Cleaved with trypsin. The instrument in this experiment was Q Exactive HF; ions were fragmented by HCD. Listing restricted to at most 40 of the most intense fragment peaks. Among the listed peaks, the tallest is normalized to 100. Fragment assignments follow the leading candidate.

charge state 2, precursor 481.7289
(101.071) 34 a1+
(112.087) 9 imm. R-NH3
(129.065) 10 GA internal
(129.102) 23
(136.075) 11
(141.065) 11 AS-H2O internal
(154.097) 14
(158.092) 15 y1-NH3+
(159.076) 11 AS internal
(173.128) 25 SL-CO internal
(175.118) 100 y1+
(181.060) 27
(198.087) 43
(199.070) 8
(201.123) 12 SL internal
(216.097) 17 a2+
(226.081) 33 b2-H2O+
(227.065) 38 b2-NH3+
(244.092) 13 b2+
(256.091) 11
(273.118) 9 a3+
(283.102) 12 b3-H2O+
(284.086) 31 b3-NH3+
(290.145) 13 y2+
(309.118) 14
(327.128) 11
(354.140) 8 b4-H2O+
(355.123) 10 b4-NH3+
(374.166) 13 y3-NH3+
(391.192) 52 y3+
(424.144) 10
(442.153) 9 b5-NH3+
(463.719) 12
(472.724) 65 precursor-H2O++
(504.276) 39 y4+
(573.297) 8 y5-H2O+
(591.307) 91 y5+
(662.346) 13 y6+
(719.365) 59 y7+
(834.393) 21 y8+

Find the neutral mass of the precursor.
961.443 Da, found by subtracting 1.00728 from the m/z and multiplying the difference by 2.

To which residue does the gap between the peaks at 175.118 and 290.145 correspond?
The match is aspartate (D): gap 115.027, residue mass 115.027.

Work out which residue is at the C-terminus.
R, that is, arginine.

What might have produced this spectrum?
QDGASLTDR, 99%

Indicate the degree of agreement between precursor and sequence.
The calculated m/z is 481.7305, so the error is -3.4 ppm.

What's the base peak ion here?
Assignment for m/z 175.118: y1+, i.e. the last residue (R), charge 1+.

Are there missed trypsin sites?
None were missed.